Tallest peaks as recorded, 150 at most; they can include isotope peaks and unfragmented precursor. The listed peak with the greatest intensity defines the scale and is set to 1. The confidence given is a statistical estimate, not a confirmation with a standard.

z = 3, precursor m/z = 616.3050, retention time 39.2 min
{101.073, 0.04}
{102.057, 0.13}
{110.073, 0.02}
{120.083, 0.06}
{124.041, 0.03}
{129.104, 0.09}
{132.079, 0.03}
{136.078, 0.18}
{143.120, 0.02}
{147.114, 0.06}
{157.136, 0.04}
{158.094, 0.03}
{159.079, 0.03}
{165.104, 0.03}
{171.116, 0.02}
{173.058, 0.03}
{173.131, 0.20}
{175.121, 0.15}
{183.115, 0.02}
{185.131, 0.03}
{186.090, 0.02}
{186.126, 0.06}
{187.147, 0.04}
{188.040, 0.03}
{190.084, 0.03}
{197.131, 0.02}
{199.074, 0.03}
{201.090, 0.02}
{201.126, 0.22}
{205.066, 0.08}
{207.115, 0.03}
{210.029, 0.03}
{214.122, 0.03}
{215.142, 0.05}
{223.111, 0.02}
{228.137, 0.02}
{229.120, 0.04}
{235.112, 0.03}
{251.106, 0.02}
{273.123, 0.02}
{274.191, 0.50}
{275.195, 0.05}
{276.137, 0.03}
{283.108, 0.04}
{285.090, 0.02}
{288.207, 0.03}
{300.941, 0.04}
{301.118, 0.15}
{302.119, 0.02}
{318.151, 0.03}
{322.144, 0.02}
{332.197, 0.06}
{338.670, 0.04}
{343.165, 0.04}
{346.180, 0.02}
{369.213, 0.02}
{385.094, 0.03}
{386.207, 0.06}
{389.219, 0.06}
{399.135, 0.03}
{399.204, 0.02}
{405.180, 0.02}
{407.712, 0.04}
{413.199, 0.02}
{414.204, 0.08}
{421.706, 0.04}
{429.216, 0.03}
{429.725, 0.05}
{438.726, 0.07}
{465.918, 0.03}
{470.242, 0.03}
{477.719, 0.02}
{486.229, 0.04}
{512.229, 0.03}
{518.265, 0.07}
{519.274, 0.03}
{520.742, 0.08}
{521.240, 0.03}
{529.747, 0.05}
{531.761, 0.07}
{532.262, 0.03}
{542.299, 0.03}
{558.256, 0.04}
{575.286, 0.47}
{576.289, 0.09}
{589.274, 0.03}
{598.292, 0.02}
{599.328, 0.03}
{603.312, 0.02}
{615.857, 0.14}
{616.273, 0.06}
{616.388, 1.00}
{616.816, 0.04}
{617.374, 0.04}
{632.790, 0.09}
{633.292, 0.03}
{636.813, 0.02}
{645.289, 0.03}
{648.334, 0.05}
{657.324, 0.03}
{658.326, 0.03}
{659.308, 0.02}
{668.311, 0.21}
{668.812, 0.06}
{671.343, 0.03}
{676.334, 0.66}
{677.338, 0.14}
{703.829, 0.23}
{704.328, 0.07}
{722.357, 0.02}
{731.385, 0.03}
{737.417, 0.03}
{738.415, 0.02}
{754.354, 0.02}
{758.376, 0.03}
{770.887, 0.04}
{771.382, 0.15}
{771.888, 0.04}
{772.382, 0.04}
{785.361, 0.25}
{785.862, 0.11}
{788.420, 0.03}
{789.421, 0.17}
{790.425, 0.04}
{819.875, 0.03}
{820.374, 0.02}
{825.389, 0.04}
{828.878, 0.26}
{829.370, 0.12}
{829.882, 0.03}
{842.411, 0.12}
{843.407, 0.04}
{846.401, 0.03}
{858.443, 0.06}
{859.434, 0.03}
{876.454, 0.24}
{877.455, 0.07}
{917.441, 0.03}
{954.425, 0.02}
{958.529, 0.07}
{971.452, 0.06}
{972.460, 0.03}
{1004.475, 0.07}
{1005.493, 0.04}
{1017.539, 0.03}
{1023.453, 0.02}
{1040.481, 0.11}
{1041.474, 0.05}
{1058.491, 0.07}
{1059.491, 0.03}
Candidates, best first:
#1 N[Deamidated]GQLKDNAESLTGEDVR (98%)
PTMs: deamidation on N1 | Elemental formula: C74H123N23O32 | Monoisotopic mass: 1845.8704 Da | Error: +12.3 ppm | Explained intensity: 49% | Observed mass: 1845.893 Da | Order not shown by the fragments: N1-G2, N7-A8
Peak annotations:
175.12,y1
274.19,y2
389.22,y3
518.27,y4
575.29,y5
676.33,y6
338.67,y6++
789.42,y7
876.45,y8
438.73,y8++
1005.49,y9
173.06,b2
301.12,b3
414.20,b4
542.30,b5
657.32,b6
842.41,b8
421.71,b8++
971.45,b9
486.23,b9++
1058.49,b10
529.75,b10++
636.81,b12++
158.09,y1-NH3
558.26,y5-NH3
659.31,y6-NH3
386.21,y7-H2O++
858.44,y8-H2O
859.43,y8-NH3
429.73,y8-H2O++
283.11,b3-H2O
825.39,b8-NH3
413.20,b8-NH3++
954.43,b9-NH3
477.72,b9-NH3++
1040.48,b10-H2O
520.74,b10-H2O++
273.12,a3
159.08,internal-TG
173.13,internal-SL-CO
183.12,internal-SL-H2O
186.09,internal-GQ
187.15,internal-LT-CO
197.13,internal-LT-H2O
201.09,internal-AE
201.13,internal-SL
215.14,internal-LT
429.22,internal-KDNA
101.07,imm(Q)
102.06,imm(E)
275.20,y2 isotope
302.12,b3 isotope
521.24,b10-H2O++ isotope
576.29,y5 isotope
677.34,y6 isotope
790.43,y7 isotope
843.41,b8 isotope
877.46,y8 isotope
972.46,b9 isotope
1059.49,b10 isotope

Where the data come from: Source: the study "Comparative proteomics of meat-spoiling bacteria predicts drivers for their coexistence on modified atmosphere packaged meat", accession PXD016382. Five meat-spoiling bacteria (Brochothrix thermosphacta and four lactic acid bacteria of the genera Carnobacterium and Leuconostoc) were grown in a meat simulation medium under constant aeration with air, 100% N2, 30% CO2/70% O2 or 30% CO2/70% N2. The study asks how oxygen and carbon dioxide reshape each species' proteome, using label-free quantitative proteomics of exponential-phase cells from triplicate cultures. Conditions of this sample: material: bacterial cells; medium: meat simulation medium; time: exponential growth phase. Enzyme used for proteolysis: trypsin. Fragmentation was carried out by HCD, with Q Exactive HF-X as the instrument.